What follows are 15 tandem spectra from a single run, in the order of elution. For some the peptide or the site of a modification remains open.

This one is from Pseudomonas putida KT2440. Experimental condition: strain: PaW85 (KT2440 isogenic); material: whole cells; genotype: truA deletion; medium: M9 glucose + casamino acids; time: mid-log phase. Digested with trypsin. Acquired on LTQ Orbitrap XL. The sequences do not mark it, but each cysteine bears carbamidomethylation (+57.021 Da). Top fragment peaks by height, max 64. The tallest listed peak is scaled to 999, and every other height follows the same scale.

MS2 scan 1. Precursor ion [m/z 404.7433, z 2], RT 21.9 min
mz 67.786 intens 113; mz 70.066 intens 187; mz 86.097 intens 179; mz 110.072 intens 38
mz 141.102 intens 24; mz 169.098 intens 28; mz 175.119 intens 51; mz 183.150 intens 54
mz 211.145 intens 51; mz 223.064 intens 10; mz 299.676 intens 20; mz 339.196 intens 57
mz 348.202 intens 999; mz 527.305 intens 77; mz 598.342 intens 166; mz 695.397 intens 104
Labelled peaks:
* 70.066 = P immonium
* 86.097 = L/I immonium
* 110.072 = H immonium
* 141.102 = int PA-CO
* 169.098 = int PA
* 175.119 = y1
* 183.150 = a2
* 211.145 = b2
* 299.676 = y5(2+)
* 339.196 = y6-H2O(2+)
* 348.202 = y6(2+)
* 527.305 = y4
* 598.342 = y5
* 695.397 = y6
Peptide call: LPASHKR, probability 98%

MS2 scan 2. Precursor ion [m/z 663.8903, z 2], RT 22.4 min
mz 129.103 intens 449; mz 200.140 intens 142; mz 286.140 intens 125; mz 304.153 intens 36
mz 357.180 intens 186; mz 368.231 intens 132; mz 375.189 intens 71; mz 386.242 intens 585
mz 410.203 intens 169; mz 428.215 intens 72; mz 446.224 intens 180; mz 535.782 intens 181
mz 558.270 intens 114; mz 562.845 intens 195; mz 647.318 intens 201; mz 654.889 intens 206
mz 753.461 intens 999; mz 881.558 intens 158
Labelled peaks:
* 129.103 = y1-H2O
* 200.140 = y2-H2O
* 286.140 = b3-H2O
* 304.153 = b3
* 357.180 = b4-H2O
* 368.231 = y4-H2O
* 375.189 = b4
* 386.242 = y4
* 428.215 = b5-H2O
* 446.224 = b5
* 562.845 = y12(2+)
* 654.889 = precursor-H2O(2+)
* 753.461 = y8
* 881.558 = y9
Peptide call: TTTAAKPAAKPAAK, probability 90%

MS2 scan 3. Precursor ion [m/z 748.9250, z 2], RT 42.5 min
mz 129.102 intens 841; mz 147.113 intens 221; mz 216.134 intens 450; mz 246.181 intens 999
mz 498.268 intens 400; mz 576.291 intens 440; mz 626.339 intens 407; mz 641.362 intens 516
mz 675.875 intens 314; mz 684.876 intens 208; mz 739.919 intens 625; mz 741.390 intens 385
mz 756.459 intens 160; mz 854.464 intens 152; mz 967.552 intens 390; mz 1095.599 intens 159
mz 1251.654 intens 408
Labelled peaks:
* 129.102 = y1-H2O
* 147.113 = y1
* 216.134 = b2
* 246.181 = y2
* 498.268 = y4
* 626.339 = b11(2+)
* 641.362 = y11(2+)
* 675.875 = b12(2+)
* 739.919 = precursor-H2O(2+)
* 741.390 = y6
* 756.459 = b7
* 854.464 = y7
* 967.552 = y8
* 1095.599 = y9
* 1251.654 = b11
Peptide call: SKSVQLIKDHDVK, probability 99%

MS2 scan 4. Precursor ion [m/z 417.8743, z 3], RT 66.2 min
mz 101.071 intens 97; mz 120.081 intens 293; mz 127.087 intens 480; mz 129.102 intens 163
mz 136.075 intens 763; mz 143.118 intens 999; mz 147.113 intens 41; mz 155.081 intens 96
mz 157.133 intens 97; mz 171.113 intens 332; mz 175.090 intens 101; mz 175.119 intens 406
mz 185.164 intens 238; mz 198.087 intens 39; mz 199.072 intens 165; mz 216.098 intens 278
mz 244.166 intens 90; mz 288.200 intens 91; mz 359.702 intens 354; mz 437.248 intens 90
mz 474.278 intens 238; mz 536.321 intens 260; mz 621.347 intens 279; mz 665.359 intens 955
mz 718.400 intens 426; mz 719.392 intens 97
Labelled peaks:
* 120.081 = F immonium
* 127.087 = a2
* 129.102 = y1-H2O
* 136.075 = Y immonium
* 147.113 = y1
* 155.081 = b2
* 359.702 = y6(2+)
* 474.278 = y4
* 621.347 = y5
* 718.400 = y6
Peptide call: GPDTYPFNGRK, probability 99%

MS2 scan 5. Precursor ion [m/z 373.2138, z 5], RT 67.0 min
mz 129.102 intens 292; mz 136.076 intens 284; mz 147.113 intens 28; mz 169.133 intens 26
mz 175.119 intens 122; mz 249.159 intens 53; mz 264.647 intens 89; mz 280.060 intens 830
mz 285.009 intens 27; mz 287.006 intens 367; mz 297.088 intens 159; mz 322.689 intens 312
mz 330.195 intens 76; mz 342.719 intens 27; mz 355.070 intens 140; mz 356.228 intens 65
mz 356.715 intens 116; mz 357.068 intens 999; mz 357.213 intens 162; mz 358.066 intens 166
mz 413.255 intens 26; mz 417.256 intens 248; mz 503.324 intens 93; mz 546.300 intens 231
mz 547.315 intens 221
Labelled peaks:
* 136.076 = Y immonium
* 175.119 = y1
* 264.647 = y5-H2O(2+)
* 330.195 = y6(2+)
* 356.715 = b6(2+)
* 413.255 = b7(2+)
* 417.256 = y4
* 546.300 = y5
Peptide call: LKHHPVISQYLEGGKR, probability 90%

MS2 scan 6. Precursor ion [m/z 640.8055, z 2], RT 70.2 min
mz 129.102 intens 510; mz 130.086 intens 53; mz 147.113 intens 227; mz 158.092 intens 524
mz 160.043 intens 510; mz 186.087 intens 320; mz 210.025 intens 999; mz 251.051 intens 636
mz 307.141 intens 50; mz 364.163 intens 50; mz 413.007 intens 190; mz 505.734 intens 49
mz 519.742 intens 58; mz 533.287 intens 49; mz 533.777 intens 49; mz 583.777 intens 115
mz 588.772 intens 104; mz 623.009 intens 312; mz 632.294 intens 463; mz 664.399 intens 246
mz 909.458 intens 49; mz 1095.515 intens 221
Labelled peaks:
* 129.102 = y1-H2O
* 130.086 = y1-NH3
* 147.113 = y1
* 158.092 = a2
* 186.087 = b2
* 307.141 = y2
* 364.163 = y3
* 583.777 = y10(2+)
* 632.294 = precursor-NH3(2+)
* 909.458 = y7
* 1095.515 = y9
Peptide call: NAGEFRELGCK, probability 99%

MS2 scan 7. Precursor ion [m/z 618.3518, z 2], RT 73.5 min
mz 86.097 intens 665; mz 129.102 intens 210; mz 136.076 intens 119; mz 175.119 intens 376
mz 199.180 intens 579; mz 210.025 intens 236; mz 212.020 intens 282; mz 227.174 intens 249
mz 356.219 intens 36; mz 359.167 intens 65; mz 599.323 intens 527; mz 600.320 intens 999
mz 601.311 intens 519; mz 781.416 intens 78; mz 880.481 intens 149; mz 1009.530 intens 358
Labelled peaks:
* 86.097 = L/I immonium
* 129.102 = y1-H2O
* 136.076 = Y immonium
* 199.180 = a2
* 227.174 = b2
* 356.219 = b3
* 781.416 = y7
* 880.481 = y8
* 1009.530 = y9
Peptide call: ILEVNYTAGKK, probability 90%

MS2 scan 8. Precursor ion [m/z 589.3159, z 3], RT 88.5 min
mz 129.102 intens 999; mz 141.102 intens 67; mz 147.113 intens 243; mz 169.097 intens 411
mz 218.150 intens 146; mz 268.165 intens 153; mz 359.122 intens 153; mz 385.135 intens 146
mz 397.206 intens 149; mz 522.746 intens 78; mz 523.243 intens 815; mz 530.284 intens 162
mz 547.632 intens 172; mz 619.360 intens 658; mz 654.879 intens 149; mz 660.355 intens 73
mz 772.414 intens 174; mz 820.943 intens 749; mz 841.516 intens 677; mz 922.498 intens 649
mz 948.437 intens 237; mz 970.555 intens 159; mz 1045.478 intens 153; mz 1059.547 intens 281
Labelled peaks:
* 129.102 = y1-H2O
* 147.113 = y1
* 218.150 = y2
* 268.165 = int VAP
* 359.122 = b4
* 397.206 = int PAVE
* 619.360 = y12(2+)
* 654.879 = y13(2+)
* 841.516 = y8
* 970.555 = y9
Peptide call: AGDDVAPAVEPAVKVEAK, probability 90%

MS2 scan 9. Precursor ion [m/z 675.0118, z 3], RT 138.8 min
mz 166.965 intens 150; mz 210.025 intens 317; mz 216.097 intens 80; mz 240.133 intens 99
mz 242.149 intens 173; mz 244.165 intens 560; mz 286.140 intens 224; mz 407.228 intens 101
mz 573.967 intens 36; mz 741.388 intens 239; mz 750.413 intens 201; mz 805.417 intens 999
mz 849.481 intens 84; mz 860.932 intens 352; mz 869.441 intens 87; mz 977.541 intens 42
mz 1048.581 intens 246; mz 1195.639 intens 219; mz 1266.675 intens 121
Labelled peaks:
* 216.097 = int SQ
* 242.149 = int LQ
* 244.165 = y2
* 286.140 = b3
* 407.228 = y3
* 741.388 = y13(2+)
* 750.413 = y6
* 805.417 = y15(2+)
* 849.481 = y7
* 860.932 = y16-NH3(2+)
* 869.441 = y16(2+)
* 977.541 = y8
* 1048.581 = y9
* 1195.639 = y10
* 1266.675 = y11
Peptide call: GDLQGASQAFAQVSQKYPK, probability 99%

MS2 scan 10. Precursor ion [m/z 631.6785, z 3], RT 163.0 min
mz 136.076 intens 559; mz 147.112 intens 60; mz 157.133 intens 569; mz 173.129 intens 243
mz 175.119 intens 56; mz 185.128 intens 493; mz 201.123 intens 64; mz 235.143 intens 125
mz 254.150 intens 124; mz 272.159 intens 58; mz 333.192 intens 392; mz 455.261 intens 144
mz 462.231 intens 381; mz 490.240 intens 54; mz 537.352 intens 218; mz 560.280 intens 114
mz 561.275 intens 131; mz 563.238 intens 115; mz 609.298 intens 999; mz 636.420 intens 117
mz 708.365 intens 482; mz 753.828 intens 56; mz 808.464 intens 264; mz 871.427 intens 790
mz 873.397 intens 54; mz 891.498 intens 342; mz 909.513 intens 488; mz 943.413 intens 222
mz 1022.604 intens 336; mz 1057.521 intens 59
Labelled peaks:
* 136.076 = Y immonium
* 147.112 = y1
* 455.261 = b9(2+)
* 462.231 = y5
* 537.352 = b5
* 609.298 = y6
* 636.420 = b6
* 708.365 = y7
* 808.464 = b8
* 871.427 = y8
* 891.498 = b9-H2O
* 909.513 = b9
* 1022.604 = b10
Peptide call: ARPLVVGDTIYVFGNSGK, probability 99%

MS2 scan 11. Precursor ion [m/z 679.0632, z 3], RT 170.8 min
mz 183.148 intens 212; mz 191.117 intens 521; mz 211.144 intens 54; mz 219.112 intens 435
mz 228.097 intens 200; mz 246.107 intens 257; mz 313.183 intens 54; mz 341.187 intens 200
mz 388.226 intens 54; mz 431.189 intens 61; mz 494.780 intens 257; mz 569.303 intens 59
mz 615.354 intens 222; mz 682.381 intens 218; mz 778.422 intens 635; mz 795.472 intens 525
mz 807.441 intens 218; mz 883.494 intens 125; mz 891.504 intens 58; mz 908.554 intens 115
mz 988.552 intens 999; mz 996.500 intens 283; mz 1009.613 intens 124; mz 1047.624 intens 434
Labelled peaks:
* 183.148 = int PI-CO
* 211.144 = int PI
* 388.226 = y3
* 494.780 = y8(2+)
* 615.354 = y5
* 778.422 = y6
* 883.494 = y15(2+)
* 891.504 = y7
* 988.552 = y8
* 1047.624 = b10
Peptide call: LGVPRPIVSQPLYNIVNR, probability 90%
Another precursor seems to contribute: AFETILLDIHGK/2 at m/z 678.88, with b2 219.112, y5 569.303, y6 682.381, y7 795.472, y8 908.554

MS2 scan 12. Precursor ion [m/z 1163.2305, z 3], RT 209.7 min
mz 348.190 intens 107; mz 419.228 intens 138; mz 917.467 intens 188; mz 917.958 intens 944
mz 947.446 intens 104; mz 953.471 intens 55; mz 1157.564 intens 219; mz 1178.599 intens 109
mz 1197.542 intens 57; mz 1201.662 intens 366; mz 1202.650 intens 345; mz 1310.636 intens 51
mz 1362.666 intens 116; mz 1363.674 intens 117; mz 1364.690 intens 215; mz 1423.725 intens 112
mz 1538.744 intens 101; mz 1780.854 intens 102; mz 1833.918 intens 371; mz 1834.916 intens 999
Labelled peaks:
* 947.446 = b8
* 1157.564 = precursor-NH3(3+)
* 1178.599 = y10
* 1197.542 = b10
* 1310.636 = b11
* 1364.690 = y11
* 1423.725 = b12
* 1538.744 = b13
* 1780.854 = b15
Peptide call: RGEYDLNVSYLIDNQSGQAWNGNMFAQLKR, probability 90%

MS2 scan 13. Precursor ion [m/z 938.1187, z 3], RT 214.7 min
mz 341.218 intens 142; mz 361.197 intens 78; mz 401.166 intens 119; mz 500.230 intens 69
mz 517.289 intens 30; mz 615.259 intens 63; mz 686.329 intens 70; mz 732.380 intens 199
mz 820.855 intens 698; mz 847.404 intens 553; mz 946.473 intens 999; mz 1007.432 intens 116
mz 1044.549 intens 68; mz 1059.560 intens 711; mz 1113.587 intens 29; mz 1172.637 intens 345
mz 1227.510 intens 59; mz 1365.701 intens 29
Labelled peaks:
* 361.197 = y2
* 401.166 = b4
* 500.230 = b5
* 517.289 = y4
* 615.259 = b6
* 732.380 = y6
* 847.404 = y7
* 946.473 = y8
* 1007.432 = b9
* 1059.560 = y9
* 1172.637 = y10
* 1227.510 = b11
Peptide call: SPSEVDYTQYGIDNALIVDNTGVWR, probability 99%

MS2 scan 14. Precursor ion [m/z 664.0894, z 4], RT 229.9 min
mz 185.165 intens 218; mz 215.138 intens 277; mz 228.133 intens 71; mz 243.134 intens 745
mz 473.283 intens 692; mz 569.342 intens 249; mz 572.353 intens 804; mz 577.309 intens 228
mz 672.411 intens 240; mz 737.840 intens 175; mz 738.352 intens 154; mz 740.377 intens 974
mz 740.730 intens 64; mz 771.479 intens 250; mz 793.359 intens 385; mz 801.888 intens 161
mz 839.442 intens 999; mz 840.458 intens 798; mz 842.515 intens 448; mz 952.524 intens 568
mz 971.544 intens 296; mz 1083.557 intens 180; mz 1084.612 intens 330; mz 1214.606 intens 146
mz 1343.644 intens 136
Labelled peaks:
* 228.133 = int VQ
* 577.309 = b5
* 737.840 = y12(2+)
* 740.377 = b6
* 793.359 = y13-NH3(2+)
* 801.888 = y13(2+)
* 839.442 = b7
* 840.458 = y7
* 952.524 = b8
* 1083.557 = y9
* 1214.606 = y10
* 1343.644 = y11
Peptide call: KFFPGYVLVQMEMNEGTWHLVK, probability 90%

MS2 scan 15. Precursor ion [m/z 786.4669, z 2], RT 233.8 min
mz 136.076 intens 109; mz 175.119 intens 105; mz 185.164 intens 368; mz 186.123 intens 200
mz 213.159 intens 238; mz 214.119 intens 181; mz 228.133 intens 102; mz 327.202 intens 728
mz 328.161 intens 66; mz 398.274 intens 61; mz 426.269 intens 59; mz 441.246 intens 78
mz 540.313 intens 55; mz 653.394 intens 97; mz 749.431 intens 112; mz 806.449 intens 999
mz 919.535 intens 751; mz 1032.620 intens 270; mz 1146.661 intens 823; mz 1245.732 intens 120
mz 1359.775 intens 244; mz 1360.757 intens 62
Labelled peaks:
* 175.119 = y1
* 185.164 = a2
* 186.123 = int NV-CO
* 213.159 = b2
* 214.119 = int NV
* 228.133 = int IN
* 327.202 = b3
* 328.161 = int NVN
* 398.274 = a4
* 426.269 = b4
* 441.246 = int INVN
* 540.313 = b5
* 653.394 = b6
* 749.431 = y6
* 806.449 = y7
* 919.535 = y8
* 1032.620 = y9
* 1146.661 = y10
* 1245.732 = y11
* 1359.775 = y12
Peptide call: VINVNLIGSFNLLR, probability 70%; alternatively VINVNLLGSFNLLR, probability 30%